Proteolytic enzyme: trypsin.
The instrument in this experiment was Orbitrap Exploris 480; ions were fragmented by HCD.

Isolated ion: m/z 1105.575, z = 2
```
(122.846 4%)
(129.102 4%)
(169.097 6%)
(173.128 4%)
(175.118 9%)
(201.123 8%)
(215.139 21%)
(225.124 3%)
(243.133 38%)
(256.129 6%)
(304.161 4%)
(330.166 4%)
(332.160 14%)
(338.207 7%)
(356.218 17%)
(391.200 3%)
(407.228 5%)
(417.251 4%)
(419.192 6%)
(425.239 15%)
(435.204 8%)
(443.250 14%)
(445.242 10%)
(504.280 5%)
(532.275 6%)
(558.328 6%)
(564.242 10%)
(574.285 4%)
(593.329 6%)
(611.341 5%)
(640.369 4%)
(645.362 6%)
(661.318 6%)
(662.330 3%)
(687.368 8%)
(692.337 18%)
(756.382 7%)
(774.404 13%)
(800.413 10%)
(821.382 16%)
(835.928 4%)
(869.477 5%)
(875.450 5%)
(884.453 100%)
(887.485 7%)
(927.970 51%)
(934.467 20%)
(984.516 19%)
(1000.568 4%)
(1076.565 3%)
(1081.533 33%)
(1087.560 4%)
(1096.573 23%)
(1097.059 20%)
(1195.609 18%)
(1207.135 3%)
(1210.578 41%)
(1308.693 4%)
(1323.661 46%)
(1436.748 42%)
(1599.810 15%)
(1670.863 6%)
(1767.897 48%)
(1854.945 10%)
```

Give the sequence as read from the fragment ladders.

Converting the precursor at m/z 1105.575 (2+) to neutral mass gives 2209.135 Da.

y series, C-terminal residue first, counted from water plus a proton (19.018):
y1 175.118: +156.100 = R
y2 304.161: +129.043 = E
y3 435.204: +131.043 = M
y4 564.242: +129.038 = E
y5 692.337: +128.095 = K
y6 821.382: +129.045 = E
y7 934.467: +113.085 = L/I
y8 1081.533: +147.066 = F
y9 1210.578: +129.045 = E
y10 1323.661: +113.083 = L/I
y11 1436.748: +113.087 = L/I
y12 1599.810: +163.062 = Y
y14 1767.897: +168.087 = possibly A + P (order not shown)
y15 1854.945: +87.048 = S
The whole peptide (MH+) lies 355.20 above the last y ion, matching a gap, not read here

In the b series, reading runs from the N-terminus and begins at a proton (1.007):
b2 243.133: +242.126 = possibly E + L/I, or K + N (order not shown)
b3 356.218: +113.085 = L/I
b4 443.250: +87.032 = S
b6 611.341: +168.091 = possibly A + P (order not shown)
b7 774.404: +163.063 = Y
b8 887.485: +113.081 = L/I
b9 1000.568: +113.083 = L/I

Reading, N- to C-terminus: <242.126>LS<168.091>YLLEFLEKEMER (unresolved stretches are given as masses). L stands for leucine or isoleucine, which have the same mass.

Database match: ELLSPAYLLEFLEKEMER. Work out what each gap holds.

- EL: calculated 242.127, observed 242.126
- PA: calculated 168.090, observed 168.091
Peptide mass: 2209.134 Da (calculated).

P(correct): 0.99
Fragment annotation: internal-PA (169.10), internal-LS-CO (173.13), y1 (175.12), internal-LS (201.12), a2 (215.14), b2-H2O (225.12), b2 (243.13), internal-SPA (256.13), y2 (304.16), internal-PAY (332.16), b3-H2O (338.21), b3 (356.22), internal-SPAY (419.19), b4-H2O (425.24), y3 (435.20), b4 (443.25), internal-PAYL (445.24), internal-PAYLL (558.33), y4 (564.24), b6-H2O (593.33), b6 (611.34), y10^2 (662.33), internal-PAYLLE (687.37), y5 (692.34), b7 (774.40), y12^2 (800.41), y6 (821.38), y13^2 (835.93), b8-H2O (869.48), y14-H2O^2 (875.45), y14^2 (884.45), b8 (887.49), y15^2 (927.97), y7 (934.47), y16^2 (984.52), b9 (1000.57), y8 (1081.53), precursor-H2O^2 (1096.57), precursor-NH3^2 (1097.06), y9 (1210.58), y10 (1323.66), y11 (1436.75), y12 (1599.81), y14 (1767.90), y15 (1854.95)